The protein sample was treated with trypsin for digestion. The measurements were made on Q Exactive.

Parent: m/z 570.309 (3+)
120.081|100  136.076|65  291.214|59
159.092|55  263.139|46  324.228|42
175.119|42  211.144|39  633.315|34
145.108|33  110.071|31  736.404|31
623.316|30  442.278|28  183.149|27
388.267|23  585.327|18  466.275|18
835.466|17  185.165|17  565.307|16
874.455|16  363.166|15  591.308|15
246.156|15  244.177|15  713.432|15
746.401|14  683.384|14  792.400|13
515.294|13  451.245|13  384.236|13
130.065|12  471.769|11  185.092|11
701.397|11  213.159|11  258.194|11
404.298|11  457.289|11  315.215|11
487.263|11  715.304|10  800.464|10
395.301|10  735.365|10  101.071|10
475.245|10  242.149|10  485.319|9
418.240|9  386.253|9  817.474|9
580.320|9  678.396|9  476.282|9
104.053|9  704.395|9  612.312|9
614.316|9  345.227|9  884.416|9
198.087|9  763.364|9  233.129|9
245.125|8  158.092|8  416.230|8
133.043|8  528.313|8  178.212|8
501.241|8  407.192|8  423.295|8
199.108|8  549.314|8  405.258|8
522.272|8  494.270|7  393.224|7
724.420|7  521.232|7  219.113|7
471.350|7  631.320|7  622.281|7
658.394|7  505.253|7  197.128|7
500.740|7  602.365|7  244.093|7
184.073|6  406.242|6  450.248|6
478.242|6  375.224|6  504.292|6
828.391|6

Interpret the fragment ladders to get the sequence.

The neutral mass is 1707.905 Da for the 3+ precursor at m/z 570.309.

The y series is read from the C-terminus and starts from water plus a proton (19.018):
y1 175.119: +156.101 = R
y3 393.224: +218.105 = tentatively A + F, order unknown
y4 522.272: +129.048 = E
y5 623.316: +101.044 = T
y6 736.404: +113.088 = L/I
y7 835.466: +99.062 = V
What remains between the final y ion and the whole peptide (MH+)? 873.45 = a gap of unknown composition

b ions read from the N-terminal end; the starting point is a proton (1.007):
b1 244.177: +243.170 = V with the terminal +144.10
b3 505.253: +261.076 = tentatively C(+57.02) + T, or M(+15.99) + N, order unknown
b4 633.315: +128.062 = Q
b5 746.401: +113.086 = L/I
b6 874.455: +128.054 = Q

The steps fix (+144.10)-V[gap 261.076]QLQVLTE[gap 218.105]R, where a mass stands for residues that they leave open. Read L as L or I.

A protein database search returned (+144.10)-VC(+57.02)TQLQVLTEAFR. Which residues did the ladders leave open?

261.076: C(+57.02)T, 261.078 by calculation
218.105: AF, 218.106 by calculation
Whole peptide: calculated 1707.910 Da, measured 1707.905.

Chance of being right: 0.98
Marked peaks: y1 at 175.119 | y3 at 393.224 | y4 at 522.272 | y5 at 623.316 | y6 at 736.404 | y7 at 835.466 | y7(2+) at 418.240 | b1 at 244.177 | b3 at 505.253 | b4 at 633.315 | b5 at 746.401 | b6 at 874.455 | y1-NH3 at 158.092 | imm Q at 101.071 | imm F at 120.081 | imm C(cam) at 133.043 | tag ion at 145.108